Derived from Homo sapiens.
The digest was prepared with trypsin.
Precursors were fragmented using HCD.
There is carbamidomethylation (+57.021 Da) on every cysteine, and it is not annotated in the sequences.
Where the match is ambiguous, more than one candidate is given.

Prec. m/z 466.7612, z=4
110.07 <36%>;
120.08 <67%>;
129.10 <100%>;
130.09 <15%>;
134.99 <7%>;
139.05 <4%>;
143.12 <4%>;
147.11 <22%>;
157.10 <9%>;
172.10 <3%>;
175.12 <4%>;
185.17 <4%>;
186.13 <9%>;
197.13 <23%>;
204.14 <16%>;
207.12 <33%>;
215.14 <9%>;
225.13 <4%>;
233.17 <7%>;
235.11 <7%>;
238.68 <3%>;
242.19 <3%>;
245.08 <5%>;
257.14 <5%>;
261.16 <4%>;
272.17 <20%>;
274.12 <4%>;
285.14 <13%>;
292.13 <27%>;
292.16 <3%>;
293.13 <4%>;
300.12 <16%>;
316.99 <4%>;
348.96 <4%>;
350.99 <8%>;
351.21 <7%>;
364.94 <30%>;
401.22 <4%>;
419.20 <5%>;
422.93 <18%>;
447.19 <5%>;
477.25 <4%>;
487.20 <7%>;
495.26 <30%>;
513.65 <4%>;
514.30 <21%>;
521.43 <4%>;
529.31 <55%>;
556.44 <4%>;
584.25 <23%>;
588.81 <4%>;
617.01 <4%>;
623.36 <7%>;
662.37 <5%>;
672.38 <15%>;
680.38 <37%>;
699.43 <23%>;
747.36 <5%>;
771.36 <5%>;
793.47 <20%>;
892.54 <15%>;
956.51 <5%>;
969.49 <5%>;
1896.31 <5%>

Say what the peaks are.
110.07 = imm H | 120.08 = imm F | 129.10 = y1-H2O | 130.09 = y1-NH3 | 147.11 = y1 | 157.10 = a2 | 186.13 = y2-H2O | 204.14 = y2 | 274.12 = int(GSF-H2O) | 292.13 = int(GSF) | 300.12 = b3 | 351.21 = y3 | 419.20 = a4 | 447.19 = b4 | 477.25 = y5-H2O | 487.20 = int(SDFH) | 495.26 = y5 | 584.25 = b5 | 623.36 = y6 | 662.37 = y7-H2O | 680.38 = y7 | 793.47 = y8 | 892.54 = y9

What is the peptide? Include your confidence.
PSDFHFLKVIGKGSFGK (prob. 99%)

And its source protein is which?
Serine/threonine-protein kinase Sgk1 (SGK1, O00141), residues 95 to 111.

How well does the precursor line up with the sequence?
That is an error of +6.1 ppm, since the calculated m/z is 466.7584.

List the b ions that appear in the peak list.
b3, b4 and b5.